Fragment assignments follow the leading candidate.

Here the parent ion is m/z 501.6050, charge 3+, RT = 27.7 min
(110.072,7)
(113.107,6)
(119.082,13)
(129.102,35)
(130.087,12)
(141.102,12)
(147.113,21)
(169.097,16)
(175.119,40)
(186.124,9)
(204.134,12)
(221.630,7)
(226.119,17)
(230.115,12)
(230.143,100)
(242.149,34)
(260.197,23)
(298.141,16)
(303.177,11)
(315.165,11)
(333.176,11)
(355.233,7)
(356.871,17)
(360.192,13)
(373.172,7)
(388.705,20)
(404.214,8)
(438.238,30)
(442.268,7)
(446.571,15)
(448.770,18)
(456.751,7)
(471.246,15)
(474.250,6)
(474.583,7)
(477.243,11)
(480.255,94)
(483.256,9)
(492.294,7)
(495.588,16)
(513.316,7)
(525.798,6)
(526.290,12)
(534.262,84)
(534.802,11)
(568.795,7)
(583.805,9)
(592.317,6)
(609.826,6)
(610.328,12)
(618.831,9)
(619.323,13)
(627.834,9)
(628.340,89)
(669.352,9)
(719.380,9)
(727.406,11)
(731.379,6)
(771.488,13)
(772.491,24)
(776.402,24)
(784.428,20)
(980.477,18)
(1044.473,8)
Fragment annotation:
- 628.340: b6
- 534.262: y5
- 175.119: y1
- 438.238: y8 2+
- 776.402: y7
- 784.428: b8
- 388.705: y7 2+
- 360.192: y6 2+
- 610.328: b6-H2O
- 477.243: y4
- 303.177: y2
- 727.406: b7
- 719.380: y6
- 186.124: b3 2+
- 513.316: b5
- 442.268: b4
- 592.317: b12-NH3 2+
Best candidate: TRLAADVGK(+57.02)GSSQR
Confidence in the match: very likely, 90%
PTMs: carbamidomethylation on K9
Mass error: -1.9 ppm
Matched intensity: 35%
Cleavages seen: 10 of 13
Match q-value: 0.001
Protein's organism: Mus musculus
Observed mass: 1501.793 Da
Stretches of unproven order: T1-L3

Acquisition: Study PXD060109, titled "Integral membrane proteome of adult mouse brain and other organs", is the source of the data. Material from Mus musculus was analysed. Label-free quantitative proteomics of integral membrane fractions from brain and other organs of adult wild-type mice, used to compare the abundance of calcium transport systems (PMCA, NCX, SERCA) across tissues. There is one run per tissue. Experimental condition: genotype: wild type; material: heart; extract: integral membrane fraction (carbonate-extracted); time: adult. Digestion: trypsin.